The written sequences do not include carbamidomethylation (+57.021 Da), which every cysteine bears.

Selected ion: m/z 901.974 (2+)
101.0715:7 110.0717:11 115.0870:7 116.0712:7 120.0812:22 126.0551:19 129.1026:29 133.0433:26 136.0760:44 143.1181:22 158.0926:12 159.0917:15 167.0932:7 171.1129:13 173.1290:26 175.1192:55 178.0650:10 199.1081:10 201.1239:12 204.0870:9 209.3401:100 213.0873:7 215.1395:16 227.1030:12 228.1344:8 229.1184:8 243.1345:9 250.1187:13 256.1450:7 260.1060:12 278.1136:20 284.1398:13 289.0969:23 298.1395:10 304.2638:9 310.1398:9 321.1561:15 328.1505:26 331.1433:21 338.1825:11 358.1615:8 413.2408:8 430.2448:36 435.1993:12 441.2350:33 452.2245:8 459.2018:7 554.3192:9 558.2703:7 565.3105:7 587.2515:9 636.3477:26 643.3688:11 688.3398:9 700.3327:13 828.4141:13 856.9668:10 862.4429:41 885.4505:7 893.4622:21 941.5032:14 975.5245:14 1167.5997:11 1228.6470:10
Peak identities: [(175.1192, "y1+"), (338.1825, "y2+"), (452.2245, "y3+"), (565.3105, "y4+"), (636.3477, "y5+"), (862.4429, "y7+"), (975.5245, "y8+"), (171.1129, "b2+"), (331.1433, "b3+"), (459.2018, "b4+"), (558.2703, "b5+"), (828.4141, "b7+"), (941.5032, "b8+"), (1167.5997, "b10+"), (158.0926, "y1-NH3+"), (321.1561, "y2-NH3+"), (435.1993, "y3-NH3+"), (1228.6470, "y10-NH3+"), (143.1181, "a2+"), (893.4622, "parent-NH3++"), (298.1395, "int(PEA)"), (101.0715, "imm(Q)"), (133.0433, "imm(C(cam))"), (136.0760, "imm(Y)")]
Match: GLCQVNRLPEALNYR 99%
Elemental formula: C77H127N25O23S; Monoisotopic mass: 1801.9257 Da; Share of listed intensity explained: 40%; Bond coverage: 11 of 14

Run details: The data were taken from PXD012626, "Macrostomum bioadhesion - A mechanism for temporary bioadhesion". Sample organism: Macrostomum lignano. Conditions of this sample: strain: DV1. The enzyme used for digestion was trypsin. The fragmentation method was HCD, and the measurements were made on Q Exactive.